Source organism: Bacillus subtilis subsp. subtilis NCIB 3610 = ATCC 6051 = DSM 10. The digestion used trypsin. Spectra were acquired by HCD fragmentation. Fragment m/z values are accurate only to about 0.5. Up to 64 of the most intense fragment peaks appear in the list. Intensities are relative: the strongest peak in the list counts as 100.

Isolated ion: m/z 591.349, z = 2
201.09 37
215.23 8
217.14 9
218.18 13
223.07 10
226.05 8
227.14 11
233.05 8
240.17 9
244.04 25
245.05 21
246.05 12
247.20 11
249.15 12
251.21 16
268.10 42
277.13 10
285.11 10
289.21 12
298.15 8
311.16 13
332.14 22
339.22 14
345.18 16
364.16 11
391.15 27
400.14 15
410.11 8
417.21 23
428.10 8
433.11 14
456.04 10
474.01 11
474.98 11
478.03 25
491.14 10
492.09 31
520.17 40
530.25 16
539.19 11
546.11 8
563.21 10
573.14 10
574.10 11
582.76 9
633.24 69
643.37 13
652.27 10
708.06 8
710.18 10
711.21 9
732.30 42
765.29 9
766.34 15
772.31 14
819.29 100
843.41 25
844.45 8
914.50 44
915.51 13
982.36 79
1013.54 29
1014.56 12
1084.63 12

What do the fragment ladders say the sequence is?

Precursor neutral mass is 1180.683 Da (m/z 591.349, charge state 2+).

From a start of water plus a proton (19.018), the y ions read from the C-terminal end:
y2 218.18: +199.16 = a gap that fits A + K/Q (order open)
y3 289.21: +71.03 = A
y4 417.21: +128.00 = K/Q
y5 530.25: +113.04 = L/I
y6 643.37: +113.12 = L/I
y7 772.31: +128.94 = E
y8 843.41: +71.10 = A
y9 914.50: +71.09 = A
y10 1013.54: +99.04 = V
y11 1084.63: +71.09 = A
Mass difference, last y ion to MH+: 97.06 = P

b-ion ladder, read starting at the N-terminus, from a single proton (1.007):
b? 268.10: +267.09 = an unresolved gap
b? 339.22: +71.12 = A
b? 410.11: +70.89 = A
b? 539.19: +129.08 = E
b? 652.27: +113.08 = L/I

Combined: PAVAAELL(K/Q)A[199.16]. These steps give only the mass of each gap. Each L may be isoleucine.

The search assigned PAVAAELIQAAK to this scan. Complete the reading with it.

- AK: calculated 199.132, observed 199.16
Whole peptide: calculated 1180.682 Da, measured 1180.683.

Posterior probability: 0.99
Assignments:
218.18	y2
289.21	y3
417.21	y4
530.25	y5
643.37	y6
772.31	y7
843.41	y8
914.50	y9
1013.54	y10
1084.63	y11
268.10	b3
339.22	b4
410.11	b5
539.19	b6
652.27	b7
201.09	y2-NH3
400.14	y4-NH3
240.17	a3
311.16	a4
844.45	y8 M+1
915.51	y9 M+1
1014.56	y10 M+1